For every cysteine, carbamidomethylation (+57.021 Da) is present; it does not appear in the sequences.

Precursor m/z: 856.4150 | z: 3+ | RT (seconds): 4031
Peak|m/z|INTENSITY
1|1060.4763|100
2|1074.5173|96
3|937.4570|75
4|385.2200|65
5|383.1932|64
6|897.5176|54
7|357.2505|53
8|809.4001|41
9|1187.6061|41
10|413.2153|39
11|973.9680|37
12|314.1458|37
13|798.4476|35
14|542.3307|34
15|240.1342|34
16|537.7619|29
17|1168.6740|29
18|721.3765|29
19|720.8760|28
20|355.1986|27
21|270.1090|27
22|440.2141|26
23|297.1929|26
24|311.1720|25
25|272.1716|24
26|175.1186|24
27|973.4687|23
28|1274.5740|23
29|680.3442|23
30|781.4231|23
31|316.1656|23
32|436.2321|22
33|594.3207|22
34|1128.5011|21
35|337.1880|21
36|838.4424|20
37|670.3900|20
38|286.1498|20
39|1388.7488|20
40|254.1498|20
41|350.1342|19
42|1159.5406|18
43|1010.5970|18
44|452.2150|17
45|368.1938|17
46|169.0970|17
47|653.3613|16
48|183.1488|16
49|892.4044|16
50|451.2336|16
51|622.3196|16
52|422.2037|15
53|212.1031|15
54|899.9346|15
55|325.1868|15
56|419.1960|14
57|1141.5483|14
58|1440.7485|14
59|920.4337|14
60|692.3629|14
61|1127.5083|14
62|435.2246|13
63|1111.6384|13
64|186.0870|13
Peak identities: 169.0970: b3++, 175.1186: y1, 240.1342: b2, 254.1498: int(GPV), 270.1090: int(PDG), 337.1880: b3, 383.1932: int(PDGI), 436.2321: y4, 452.2150: b4, 537.7619: y9++, 622.3196: b6, 692.3629: y12++, 720.8760: y13++, 721.3765: y13++ iso1, 809.4001: y7, 899.9346: y16++, 920.4337: y8-NH3, 937.4570: y8, 973.4687: y17++, 973.9680: y17++ iso1, 1074.5173: y9, 1127.5083: b10, 1187.6061: y10, 1440.7485: y13
Leading candidate: (pyro)-QKPDGIFNEDGPVIHQEMIGGFR (very likely)
Modified residues: cyclisation to pyroglutamate on the N-terminus; Formula: C114H171N31O35S; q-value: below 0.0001; Protein: Complement C3 (C3, A0A6J2C6Z1); Measured neutral mass: 2566.223 Da
Further peaks fit a co-eluting peptide: AGGAGVPAFYTSTGYGTLVQQGGAPIK (3+, m/z 856.78): 186.0870: b3, 314.1458: b5, 357.2505: y3, 413.2153: b6, 542.3307: y6, 670.3900: y7, 798.4476: y8, 897.5176: y9, 1010.5970: y10, 1168.6740: y12, 1388.7488: y14

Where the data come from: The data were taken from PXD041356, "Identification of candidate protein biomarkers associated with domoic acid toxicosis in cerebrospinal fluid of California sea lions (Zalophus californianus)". The sample is from Zalophus californianus. Conditions of this sample: material: cerebrospinal fluid; setting: stranded animals in rehabilitation, collected post-mortem. Proteins were proteolysed with trypsin. Instrument: Orbitrap Fusion Lumos.